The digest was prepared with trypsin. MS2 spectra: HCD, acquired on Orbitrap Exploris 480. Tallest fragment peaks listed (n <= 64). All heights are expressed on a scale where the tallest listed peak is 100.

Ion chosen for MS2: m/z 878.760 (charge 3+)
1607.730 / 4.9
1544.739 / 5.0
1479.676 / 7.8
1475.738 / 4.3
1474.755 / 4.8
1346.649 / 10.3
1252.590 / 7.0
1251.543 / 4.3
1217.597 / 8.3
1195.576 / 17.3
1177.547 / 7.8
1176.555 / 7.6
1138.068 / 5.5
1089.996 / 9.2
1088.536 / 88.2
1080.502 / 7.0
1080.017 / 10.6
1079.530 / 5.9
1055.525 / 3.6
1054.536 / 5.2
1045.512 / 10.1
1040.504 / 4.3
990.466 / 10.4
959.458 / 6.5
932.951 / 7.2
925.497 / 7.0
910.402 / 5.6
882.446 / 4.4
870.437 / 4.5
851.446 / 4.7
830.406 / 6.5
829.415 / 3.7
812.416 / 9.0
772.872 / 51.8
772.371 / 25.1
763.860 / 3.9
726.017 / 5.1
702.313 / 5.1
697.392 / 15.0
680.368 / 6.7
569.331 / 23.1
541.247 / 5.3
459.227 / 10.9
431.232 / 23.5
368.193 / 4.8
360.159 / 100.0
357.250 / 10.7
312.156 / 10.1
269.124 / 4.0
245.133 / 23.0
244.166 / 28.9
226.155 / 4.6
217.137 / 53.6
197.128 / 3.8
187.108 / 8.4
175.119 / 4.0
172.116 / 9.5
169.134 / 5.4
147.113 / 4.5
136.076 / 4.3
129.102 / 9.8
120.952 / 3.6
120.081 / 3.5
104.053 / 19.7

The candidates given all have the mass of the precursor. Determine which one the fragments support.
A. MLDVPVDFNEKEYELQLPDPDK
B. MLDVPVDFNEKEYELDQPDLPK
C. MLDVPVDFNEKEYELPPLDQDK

It's B: MLDVPVDFNEKEYELDQPDLPK. b and y ions matched to peaks: 15 for A, 19 for B and 15 for C.

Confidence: 0.99
Annotation: 104.05 imm(M) | 120.08 imm(F) | 129.10 y1-H2O | 136.08 imm(Y) | 147.11 y1 | 169.13 int(VP-CO) | 197.13 int(VP) | 217.14 a2 | 226.16 y2-H2O | 244.17 y2 | 245.13 b2 | 312.16 int(DVP) | 357.25 y3 | 360.16 b3 | 431.23 a4 | 459.23 b4 | 569.33 y5 | 680.37 y6-NH3 | 697.39 y6 | 702.31 int(PVDFNE) | 812.42 y7 | 925.50 y8 | 932.95 y15++ | 990.47 y16++ | 1054.54 y9 | 1079.53 y18-H2O++ | 1080.02 y18-NH3++ | 1088.54 y18++ | 1138.07 y19++ | 1195.58 y20++ | 1217.60 y10 | 1346.65 y11 | 1474.76 y12